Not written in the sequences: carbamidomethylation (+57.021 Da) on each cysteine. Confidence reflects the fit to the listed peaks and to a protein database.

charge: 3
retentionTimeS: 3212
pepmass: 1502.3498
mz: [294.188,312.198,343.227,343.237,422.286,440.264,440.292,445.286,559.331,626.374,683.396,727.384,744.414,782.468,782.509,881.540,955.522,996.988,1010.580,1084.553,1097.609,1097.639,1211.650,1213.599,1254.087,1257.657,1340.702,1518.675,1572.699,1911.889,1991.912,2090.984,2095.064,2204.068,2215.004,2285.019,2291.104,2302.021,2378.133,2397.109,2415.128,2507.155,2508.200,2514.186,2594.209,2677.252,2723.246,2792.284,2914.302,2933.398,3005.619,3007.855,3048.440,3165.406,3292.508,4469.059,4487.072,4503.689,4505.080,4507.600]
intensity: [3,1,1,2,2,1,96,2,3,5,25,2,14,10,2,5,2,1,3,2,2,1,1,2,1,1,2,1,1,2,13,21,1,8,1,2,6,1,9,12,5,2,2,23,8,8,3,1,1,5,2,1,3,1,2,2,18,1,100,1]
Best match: LFALNGQPNEEDEDPLESESSIVYDDEEENSEVVGWPPVK (prob. 0.99)
PTMs: none
Error: +0.8 ppm
Explained intensity: 90%
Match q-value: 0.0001
Protein: Auxin-responsive protein IAA29 (IAA29, Q93WC4)
Protein positions: 63-102
Species: Arabidopsis thaliana
Stretches of unproven order: L1-L4, G6-Q7, P8-N9, D12-E13, P15-L16, D26-E28, P38-K40
Peak annotations:
343.237 y3
440.292 y4
445.286 b4
559.331 b5
626.374 y5
683.396 y6
727.384 b7-NH3
744.414 b7
782.468 y7
881.540 y8
955.522 b9
1010.580 y9
1084.553 b10
1097.609 y10
1211.650 y11
1213.599 b11
1254.087 y22(2+)
1340.702 y12
1572.699 b14
1911.889 b17
1991.912 y17
2090.984 y18
2204.068 y19
2215.004 b20
2285.019 b21-NH3
2291.104 y20
2302.021 b21
2378.133 y21
2397.109 b22-H2O
2415.128 b22
2507.155 y22
2514.186 b23
2594.209 y23
2677.252 b24
2723.246 y24
2792.284 b25
2933.398 y26
3048.440 y27
3165.406 b28
3292.508 y29
4505.080 precursor

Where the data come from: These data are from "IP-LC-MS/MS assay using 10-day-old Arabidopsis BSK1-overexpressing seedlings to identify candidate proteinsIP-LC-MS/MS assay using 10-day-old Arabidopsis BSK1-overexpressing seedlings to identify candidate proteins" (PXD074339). Organism of origin: Arabidopsis thaliana. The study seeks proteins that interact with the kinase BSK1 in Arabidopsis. The sample: material: seedlings; time: 10 days; extract: anti-GFP immunoprecipitation. Protease for the digest: trypsin. For these measurements the instrument was timsTOF Pro and fragmentation was done by CID.